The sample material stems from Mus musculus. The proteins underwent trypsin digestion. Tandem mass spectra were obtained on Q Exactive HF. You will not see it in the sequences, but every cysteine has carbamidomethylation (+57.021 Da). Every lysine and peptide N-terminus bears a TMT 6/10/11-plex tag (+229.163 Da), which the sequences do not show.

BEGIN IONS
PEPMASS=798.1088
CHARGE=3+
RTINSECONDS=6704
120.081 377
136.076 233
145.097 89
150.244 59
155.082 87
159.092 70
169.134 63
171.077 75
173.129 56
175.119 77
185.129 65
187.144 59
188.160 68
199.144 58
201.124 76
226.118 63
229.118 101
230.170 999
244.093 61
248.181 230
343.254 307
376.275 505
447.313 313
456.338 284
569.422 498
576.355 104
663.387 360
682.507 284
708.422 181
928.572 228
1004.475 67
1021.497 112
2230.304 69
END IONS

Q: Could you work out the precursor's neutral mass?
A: Subtract 1.00728 from the m/z and multiply the result by 3: 2391.305 Da.

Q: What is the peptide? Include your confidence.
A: ILLLDMATSALDNESEAK, probability 99%

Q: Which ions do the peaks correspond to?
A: y1 376.275; y2 447.313; y3 576.355; y4 663.387; y7 1021.497; b1 343.254; b2 456.338; b3 569.422; b4 682.507; b6 928.572; y7-NH3 1004.475; internal-AL 185.129; internal-LD-CO 201.124; internal-LD 229.118; internal-NE 244.093; whole tag 230.170

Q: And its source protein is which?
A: Bile salt export pump (Abcb11, Q9QY30), residues 579 to 596.